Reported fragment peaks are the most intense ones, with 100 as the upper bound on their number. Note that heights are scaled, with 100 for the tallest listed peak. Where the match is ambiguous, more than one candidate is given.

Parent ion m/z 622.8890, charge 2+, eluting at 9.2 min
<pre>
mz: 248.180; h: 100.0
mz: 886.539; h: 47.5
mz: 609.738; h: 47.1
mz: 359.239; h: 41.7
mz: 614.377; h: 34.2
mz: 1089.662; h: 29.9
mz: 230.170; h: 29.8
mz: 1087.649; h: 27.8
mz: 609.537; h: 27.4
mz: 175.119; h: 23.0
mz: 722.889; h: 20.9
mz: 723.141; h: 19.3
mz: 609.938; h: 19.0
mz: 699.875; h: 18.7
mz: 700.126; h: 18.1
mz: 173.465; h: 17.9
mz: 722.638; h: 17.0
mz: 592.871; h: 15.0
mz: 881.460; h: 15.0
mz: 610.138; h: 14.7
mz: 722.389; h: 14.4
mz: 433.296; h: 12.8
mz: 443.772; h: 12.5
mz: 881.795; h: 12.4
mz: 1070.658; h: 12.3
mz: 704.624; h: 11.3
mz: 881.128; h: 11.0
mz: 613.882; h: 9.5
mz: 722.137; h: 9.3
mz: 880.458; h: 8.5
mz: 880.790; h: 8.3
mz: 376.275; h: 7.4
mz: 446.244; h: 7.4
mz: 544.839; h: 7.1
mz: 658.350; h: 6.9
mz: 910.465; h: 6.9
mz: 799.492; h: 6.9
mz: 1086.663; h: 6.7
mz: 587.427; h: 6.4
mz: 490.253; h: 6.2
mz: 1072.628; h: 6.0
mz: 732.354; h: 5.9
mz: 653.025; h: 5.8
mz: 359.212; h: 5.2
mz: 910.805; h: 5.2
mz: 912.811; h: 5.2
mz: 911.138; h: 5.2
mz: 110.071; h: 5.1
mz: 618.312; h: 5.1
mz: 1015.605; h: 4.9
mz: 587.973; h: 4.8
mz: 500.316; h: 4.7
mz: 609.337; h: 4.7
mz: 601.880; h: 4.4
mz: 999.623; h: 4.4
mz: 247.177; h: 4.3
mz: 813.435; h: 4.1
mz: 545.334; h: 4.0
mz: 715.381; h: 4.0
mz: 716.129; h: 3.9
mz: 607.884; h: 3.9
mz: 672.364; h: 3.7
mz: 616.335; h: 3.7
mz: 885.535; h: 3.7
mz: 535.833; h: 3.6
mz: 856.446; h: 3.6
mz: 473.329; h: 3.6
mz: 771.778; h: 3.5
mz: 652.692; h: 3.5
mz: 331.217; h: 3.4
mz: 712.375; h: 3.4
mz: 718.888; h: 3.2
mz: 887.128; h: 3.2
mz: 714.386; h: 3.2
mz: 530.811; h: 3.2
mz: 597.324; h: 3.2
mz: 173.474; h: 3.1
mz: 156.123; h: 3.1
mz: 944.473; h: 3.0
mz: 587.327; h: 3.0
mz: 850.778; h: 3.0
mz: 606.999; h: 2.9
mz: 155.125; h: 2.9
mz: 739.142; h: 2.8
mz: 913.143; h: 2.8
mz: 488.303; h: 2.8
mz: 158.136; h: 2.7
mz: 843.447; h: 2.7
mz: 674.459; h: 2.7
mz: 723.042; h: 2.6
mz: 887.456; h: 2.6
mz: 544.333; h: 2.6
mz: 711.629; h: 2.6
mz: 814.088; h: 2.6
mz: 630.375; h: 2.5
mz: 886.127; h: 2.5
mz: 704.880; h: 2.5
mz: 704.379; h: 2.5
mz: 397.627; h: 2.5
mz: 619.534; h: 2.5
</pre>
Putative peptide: (+229.16)-K(+229.16)SPDLAR, probability 0.75
Peak assignments:
* 175.119 = y1
* 230.170 = intact tag
* 359.239 = y3
* 443.772 = b4^2
* 500.316 = b5^2
* 535.833 = b6^2
* 587.427 = b1
* 613.882 = p-H2O^2
* 614.377 = p-NH3^2
* 658.350 = y6
* 674.459 = b2
* 886.539 = b4
* 999.623 = b5
* 1070.658 = b6

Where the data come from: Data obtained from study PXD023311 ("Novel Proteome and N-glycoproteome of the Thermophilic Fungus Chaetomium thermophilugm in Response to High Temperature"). The material is from Thermochaetoides thermophila. Sample details: strain: CGMCC 3.17990; material: mycelium; medium: CCM medium; time: 3 days growth; temperature: 30, 50 and 55 °C mixed in one TMT set; fraction: 13. Cleavage enzyme: trypsin. Note that the data were acquired on Q Exactive Plus with HCD fragmentation.